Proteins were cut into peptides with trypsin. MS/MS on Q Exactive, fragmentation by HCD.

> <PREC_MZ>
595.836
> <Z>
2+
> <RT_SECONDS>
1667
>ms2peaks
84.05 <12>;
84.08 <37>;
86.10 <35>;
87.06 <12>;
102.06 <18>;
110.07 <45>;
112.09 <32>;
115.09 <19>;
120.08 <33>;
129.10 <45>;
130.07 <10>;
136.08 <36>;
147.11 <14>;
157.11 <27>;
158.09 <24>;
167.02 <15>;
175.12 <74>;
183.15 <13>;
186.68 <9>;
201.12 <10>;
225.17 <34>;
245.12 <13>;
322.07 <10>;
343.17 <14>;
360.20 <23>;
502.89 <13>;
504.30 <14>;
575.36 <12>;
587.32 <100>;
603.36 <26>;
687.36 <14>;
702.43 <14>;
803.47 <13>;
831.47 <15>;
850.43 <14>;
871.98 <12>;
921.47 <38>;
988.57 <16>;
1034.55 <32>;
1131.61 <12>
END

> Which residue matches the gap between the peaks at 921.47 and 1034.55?
The distance between the peaks is 113.08, which fits the residue mass of leucine or isoleucine (L/I), 113.08.

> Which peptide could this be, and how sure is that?
RIAYVVENAR - very strong, 99%

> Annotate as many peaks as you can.
immonium E-18 84.05, immonium L/I 86.10, immonium N 87.06, immonium E 102.06, immonium R-17 112.09, immonium Y 136.08, y1-18 157.11, y1-17 158.09, y1 175.12, y3-17 343.17, y3 360.20, b4 504.30, a5 575.36, p-17^2+ 587.32, b5 603.36, y6 687.36, b6 702.43, a7 803.47, b7 831.47, y7 850.43, y8 921.47, y9 1034.55

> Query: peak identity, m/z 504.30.
m/z 504.30, ion b4, the first 4 residues (RIAY), charge 1+.

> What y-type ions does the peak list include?
y1, y3, y6, y7, y8 and y9.

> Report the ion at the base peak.
m/z 587.32 represents p-17^2+, namely the whole peptide after loss of ammonia.